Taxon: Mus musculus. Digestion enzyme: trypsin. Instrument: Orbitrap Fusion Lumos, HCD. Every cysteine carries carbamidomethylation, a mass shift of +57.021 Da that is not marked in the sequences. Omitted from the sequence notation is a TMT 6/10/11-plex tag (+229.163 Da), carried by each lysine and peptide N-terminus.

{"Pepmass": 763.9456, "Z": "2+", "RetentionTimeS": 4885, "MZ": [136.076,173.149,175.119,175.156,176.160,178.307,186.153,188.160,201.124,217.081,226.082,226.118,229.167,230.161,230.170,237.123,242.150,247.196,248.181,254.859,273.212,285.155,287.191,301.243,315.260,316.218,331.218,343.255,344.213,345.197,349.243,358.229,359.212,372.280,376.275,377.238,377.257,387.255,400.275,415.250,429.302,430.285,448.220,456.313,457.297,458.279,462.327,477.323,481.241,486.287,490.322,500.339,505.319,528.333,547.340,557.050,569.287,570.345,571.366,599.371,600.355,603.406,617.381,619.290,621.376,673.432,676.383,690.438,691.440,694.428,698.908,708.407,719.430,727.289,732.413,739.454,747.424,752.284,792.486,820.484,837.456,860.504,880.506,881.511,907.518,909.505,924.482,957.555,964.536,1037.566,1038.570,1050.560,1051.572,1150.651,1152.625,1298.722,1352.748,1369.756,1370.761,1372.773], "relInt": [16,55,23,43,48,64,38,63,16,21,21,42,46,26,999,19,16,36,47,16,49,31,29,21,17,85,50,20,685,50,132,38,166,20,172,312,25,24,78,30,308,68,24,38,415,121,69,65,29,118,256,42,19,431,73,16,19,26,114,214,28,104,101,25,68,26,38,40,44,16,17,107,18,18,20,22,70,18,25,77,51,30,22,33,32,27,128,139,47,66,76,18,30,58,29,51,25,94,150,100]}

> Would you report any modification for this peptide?
No modifications to list.

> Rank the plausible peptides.
FLLSESGSTK
Conf.: very high

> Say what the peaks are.
y1: 376.275
y2: 477.323
y4: 621.376
y5: 708.407
y6: 837.456
y7: 924.482
y8: 1037.566
y9: 1150.651
b1: 377.238
b2: 490.322
b3: 603.406
b4: 690.438
b8: 1050.560
a1: 349.243
a2: 462.327
whole tag: 230.170
y8 M+1: 1038.570

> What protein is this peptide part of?
Hexokinase HKDC1 (Hkdc1, Q91W97), residues 442 to 451.